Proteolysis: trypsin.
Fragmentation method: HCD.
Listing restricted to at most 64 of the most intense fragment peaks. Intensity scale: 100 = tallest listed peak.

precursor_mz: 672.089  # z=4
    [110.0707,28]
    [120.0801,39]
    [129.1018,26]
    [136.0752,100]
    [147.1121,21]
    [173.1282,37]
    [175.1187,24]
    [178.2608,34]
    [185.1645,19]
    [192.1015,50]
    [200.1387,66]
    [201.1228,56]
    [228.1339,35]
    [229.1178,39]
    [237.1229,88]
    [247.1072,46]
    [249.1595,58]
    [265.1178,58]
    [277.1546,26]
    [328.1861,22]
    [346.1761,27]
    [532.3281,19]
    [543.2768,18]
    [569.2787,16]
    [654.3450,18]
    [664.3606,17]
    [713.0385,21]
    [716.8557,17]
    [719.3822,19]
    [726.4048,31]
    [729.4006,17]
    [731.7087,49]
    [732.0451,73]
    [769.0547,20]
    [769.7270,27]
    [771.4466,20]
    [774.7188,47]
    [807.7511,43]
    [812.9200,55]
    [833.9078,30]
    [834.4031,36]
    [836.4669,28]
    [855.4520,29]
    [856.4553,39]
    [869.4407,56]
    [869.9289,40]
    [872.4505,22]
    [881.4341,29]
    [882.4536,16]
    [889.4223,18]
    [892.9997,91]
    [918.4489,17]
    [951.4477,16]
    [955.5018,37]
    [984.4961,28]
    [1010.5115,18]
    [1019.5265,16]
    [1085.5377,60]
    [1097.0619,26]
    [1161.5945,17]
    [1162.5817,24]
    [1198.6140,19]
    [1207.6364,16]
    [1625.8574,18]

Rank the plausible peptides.
YTVEGVQFHPESILTEEGHLMIR, confident, 99%

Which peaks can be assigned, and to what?
110.0707,H immonium
120.0801,F immonium
136.0752,Y immonium
173.1282,int. TV-28
175.1187,y1
200.1387,int. VQ-28
201.1228,int. TV
228.1339,int. VQ
229.1178,int. VE
237.1229,a2
247.1072,b2-18
265.1178,b2
346.1761,b3-18
532.3281,y4
543.2768,y9(2+)
726.4048,y6
731.7087,y19(3+)
732.0451,y19(3+) isotope
774.7188,y20(3+)
807.7511,y21(3+)
812.9200,y14(2+)
855.4520,y7
872.4505,y15-18(2+)
881.4341,y15(2+)
984.4961,y8
1010.5115,y17-17(2+)
1085.5377,y9
1097.0619,y19(2+)
1161.5945,y20(2+)
1198.6140,y10

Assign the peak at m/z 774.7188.
Assignment for m/z 774.7188: y20(3+), i.e. the last 20 residues (EGVQFHPESILTEEGHLMIR), charge 3+.

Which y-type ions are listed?
y1, y4, y6, y7, y8, y9, y10, y14, y15, y19, y20 and y21.